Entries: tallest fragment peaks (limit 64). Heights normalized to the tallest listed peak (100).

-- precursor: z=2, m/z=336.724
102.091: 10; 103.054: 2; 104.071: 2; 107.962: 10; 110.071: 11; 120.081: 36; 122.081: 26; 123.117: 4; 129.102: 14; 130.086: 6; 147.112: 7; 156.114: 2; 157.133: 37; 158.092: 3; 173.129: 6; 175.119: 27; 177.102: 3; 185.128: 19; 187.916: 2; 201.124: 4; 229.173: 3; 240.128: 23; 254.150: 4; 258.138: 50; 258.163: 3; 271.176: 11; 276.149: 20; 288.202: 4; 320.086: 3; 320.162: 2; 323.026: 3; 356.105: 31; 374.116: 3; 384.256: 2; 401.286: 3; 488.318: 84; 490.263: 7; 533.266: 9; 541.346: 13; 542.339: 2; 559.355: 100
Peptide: LAAKAAK
Certainty: 90%
Other candidates: none
Formula: C30H57N9O8
Backbone bonds with an ion: 4 of 6
Neutral mass: 671.433 Da
Ions assigned: 129.102 y1-H2O, 130.086 y1-NH3, 147.112 y1, 157.133 a2, 185.128 b2, 201.124 y2-NH3, 271.176 y3-H2O, 384.256 b4, 488.318 y5, 559.355 y6

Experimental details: Organism of origin: Vibrio cholerae O1 biovar El Tor str. N16961. Conditions of this sample: material: cell lysate immunoprecipitate; genotype: wild type with SPA-tagged vcdP over-expression plasmid; treatment: anti-FLAG pull-down; medium: LB; time: mid-log phase. Enzyme: trypsin. Note that the data were acquired on Q Exactive Plus with HCD fragmentation.